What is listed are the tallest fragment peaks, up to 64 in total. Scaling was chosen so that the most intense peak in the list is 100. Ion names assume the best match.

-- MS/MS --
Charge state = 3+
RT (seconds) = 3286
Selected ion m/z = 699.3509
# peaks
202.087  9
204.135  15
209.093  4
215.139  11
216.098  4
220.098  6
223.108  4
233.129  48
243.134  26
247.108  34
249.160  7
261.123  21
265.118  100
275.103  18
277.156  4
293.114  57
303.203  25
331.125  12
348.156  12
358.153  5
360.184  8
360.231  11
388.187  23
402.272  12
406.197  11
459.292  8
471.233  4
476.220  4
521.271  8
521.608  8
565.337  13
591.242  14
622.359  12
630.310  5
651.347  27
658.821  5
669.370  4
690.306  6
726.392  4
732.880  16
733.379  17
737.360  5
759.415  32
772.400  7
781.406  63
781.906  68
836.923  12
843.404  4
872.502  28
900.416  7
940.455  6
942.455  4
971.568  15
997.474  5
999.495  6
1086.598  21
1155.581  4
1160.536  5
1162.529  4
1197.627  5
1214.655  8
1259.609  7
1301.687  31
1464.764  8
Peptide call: unassigned

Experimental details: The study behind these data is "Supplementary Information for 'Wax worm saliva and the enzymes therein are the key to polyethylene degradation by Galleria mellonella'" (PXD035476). The sample was prepared from Galleria mellonella. Conditions of this sample: material: saliva; time: larva; medium: beeswax. For digestion, trypsin was used. Measurements were performed with Q Exactive HF as the instrument.